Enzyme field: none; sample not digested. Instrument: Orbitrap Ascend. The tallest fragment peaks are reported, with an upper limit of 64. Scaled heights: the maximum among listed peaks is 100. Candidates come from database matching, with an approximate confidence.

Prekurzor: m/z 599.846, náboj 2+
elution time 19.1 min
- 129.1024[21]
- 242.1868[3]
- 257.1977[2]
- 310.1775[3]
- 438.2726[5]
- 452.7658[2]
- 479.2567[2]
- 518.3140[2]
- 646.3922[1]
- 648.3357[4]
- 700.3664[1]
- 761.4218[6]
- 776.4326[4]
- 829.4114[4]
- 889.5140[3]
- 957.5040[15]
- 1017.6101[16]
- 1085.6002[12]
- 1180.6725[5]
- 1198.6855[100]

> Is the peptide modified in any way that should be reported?
Modifications to report: none.

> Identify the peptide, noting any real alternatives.
IKKEFDKKY
How sure: high, 99%

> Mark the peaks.
1198.6855 prec, 1017.6101 b8, 957.5040 y7, 1085.6002 y8, 761.4218 b6, 438.2726 y3, 829.4114 y6, 242.1868 b2, 310.1775 y2, 889.5140 b7, 479.2567 y7++, 700.3664 y5, 646.3922 b5

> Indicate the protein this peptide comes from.
Dynein light chain 1, cytoplasmic (DYNLL1, P63167), residues 42 to 50 (other genes whose proteins hold it: 1).

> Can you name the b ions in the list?
b2, b5, b6, b7 and b8.

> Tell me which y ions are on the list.
y2, y3, y5, y6, y7 and y8.